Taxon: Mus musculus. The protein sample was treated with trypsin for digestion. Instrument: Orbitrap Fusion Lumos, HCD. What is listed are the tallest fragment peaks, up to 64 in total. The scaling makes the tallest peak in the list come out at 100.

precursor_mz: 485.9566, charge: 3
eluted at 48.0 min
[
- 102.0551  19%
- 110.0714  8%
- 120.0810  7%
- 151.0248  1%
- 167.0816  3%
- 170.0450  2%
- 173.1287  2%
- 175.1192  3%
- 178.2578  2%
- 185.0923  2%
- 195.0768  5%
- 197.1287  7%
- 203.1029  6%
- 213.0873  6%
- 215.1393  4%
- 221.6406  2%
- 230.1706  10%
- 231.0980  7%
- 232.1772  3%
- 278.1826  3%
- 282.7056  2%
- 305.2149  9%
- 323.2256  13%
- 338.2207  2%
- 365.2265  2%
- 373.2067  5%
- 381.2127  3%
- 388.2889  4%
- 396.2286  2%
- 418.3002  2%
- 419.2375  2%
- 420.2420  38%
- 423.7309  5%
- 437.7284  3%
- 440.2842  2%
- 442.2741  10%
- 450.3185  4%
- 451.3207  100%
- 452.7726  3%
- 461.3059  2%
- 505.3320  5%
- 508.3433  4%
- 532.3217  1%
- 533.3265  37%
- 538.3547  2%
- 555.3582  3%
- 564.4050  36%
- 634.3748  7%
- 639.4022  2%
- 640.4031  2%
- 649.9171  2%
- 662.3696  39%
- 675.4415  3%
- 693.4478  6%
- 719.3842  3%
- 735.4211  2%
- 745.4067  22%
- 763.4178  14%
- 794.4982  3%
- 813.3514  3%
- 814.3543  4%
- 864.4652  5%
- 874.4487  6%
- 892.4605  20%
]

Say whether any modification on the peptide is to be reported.
Yes. Modification entry: a TMTpro tag on the N-terminus and a TMTpro tag on K7.

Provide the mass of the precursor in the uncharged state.
1454.848 Da; that is (m/z − 1.00728) times 3.

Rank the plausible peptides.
{"[TMTpro]-DLETEIK[TMTpro]": "very strong"}

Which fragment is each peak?
102.0551 [imm(E)], 203.1029 [int. ET-CO], 213.0873 [int. ET-H2O], 231.0980 [int. ET], 282.7056 [y2^2], 305.2149 [cleaved tag], 338.2207 [y3-H2O^2], 420.2420 [b1], 451.3207 [y1], 505.3320 [a2], 533.3265 [b2], 564.4050 [y2], 634.3748 [a3], 662.3696 [b3], 675.4415 [y3-H2O], 693.4478 [y3], 735.4211 [a4], 745.4067 [b4-H2O], 763.4178 [b4], 794.4982 [y4], 864.4652 [a5], 874.4487 [b5-H2O], 892.4605 [b5]